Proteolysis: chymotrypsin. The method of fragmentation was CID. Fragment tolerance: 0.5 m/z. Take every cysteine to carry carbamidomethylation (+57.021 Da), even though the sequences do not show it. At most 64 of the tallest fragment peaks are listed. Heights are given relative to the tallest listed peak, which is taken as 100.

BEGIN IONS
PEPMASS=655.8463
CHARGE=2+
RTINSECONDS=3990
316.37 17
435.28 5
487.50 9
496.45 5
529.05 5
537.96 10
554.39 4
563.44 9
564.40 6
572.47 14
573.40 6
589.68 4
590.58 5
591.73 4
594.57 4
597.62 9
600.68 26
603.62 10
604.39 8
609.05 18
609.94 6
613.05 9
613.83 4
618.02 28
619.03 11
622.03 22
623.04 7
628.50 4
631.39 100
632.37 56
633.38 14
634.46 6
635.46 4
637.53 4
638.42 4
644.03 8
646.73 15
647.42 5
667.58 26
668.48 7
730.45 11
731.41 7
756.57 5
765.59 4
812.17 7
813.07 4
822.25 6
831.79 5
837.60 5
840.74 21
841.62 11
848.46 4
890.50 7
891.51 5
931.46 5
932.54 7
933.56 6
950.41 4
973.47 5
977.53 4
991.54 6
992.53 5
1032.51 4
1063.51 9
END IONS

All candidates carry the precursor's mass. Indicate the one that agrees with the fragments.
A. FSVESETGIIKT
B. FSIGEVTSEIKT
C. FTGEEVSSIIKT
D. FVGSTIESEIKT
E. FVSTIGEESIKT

(A)
How many b and y ions does each candidate match? 7 for A, 3 for B, 5 for C, 2 for D and 4 for E.

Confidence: confident, 98%
Marked peaks:
* 435.28 = a4
* 632.37 = y6
* 633.38 = y6 13C
* 646.73 = precursor-H2O 2+
* 848.46 = y8
* 932.54 = b9-H2O
* 950.41 = b9
* 977.53 = y9
* 1063.51 = b10